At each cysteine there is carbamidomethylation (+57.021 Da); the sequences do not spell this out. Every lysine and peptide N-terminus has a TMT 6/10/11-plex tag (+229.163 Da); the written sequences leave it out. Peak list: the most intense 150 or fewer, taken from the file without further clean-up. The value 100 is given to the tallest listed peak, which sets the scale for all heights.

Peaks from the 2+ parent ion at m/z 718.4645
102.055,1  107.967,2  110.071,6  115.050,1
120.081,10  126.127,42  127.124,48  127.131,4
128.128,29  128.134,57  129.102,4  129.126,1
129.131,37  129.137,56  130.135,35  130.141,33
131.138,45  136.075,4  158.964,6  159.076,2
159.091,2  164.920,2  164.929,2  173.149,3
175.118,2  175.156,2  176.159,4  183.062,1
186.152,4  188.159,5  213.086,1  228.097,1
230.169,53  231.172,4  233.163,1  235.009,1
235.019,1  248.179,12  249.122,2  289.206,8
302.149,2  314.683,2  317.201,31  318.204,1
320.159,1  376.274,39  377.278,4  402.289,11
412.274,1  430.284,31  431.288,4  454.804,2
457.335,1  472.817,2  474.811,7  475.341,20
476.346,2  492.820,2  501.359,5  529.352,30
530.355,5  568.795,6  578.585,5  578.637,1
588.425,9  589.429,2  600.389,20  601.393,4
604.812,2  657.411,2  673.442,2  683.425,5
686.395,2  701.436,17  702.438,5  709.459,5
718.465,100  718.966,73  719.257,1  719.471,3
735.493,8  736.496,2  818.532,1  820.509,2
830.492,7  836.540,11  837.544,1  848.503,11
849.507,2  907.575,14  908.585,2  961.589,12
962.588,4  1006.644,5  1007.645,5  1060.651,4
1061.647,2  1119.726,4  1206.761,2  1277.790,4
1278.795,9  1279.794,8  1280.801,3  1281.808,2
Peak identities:
mz,ion
376.274,y1 +K
475.341,y2 +V
588.425,y3 +I
735.493,y4 +F
836.540,y5 +T
907.575,y6 +A
1006.644,y7 +V
1119.726,y8 +L
317.201,b1 +S
430.284,b2 +L
529.352,b3 +V
600.389,b4 +A
701.436,b5 +T
848.503,b6 +F
961.589,b7 +I
1060.651,b8 +V
818.532,y5-H2O
412.274,b2-H2O
683.425,b5-H2O
830.492,b6-H2O
289.206,a1
402.289,a2
501.359,a3
673.442,a5
820.509,a6
709.459,precursor-H2O^2
718.465,precursor^2
249.122,internal-TF
302.149,internal-ATF-H2O
320.159,internal-ATF
120.081,F immonium
230.169,cleaved tag
126.127,reporter
127.124,reporter
127.131,reporter
128.128,reporter
128.134,reporter
129.126,reporter
129.131,reporter
129.137,reporter
130.135,reporter
130.141,reporter
131.138,reporter
231.172,cleaved tag isotope
318.204,b1 isotope
377.278,y1 isotope
431.288,b2 isotope
476.346,y2 isotope
530.355,b3 isotope
589.429,y3 isotope
601.393,b4 isotope
702.438,b5 isotope
718.966,precursor^2 isotope
719.471,precursor^2 2nd isotope
736.496,y4 isotope
837.544,y5 isotope
849.507,b6 isotope
908.585,y6 isotope
962.588,b7 isotope
1007.645,y7 isotope
1061.647,b8 isotope
Plausible peptides:
1. SLVATFIVK [99%]
Chemical formula: C63[13C]8H120N12[15N]2O16; Calculated monoisotopic mass: 1434.9216 Da; Mass error: -5.0 ppm; Backbone bonds with an ion: 8 of 8; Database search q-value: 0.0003; Precursor neutral mass: 1434.914 Da; Order taken from the database: none

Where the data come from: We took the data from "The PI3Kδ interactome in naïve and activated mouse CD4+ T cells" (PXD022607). The sample analysed here came from Mus musculus. Sample conditions: material: CD4+ T cell blasts; extract: streptavidin affinity purification; mixed: p110δ-AviTag vs control pull-down, unstimulated vs TCR-stimulated. Enzyme used for proteolysis: trypsin. Instrument and fragmentation method: Q Exactive Plus, HCD.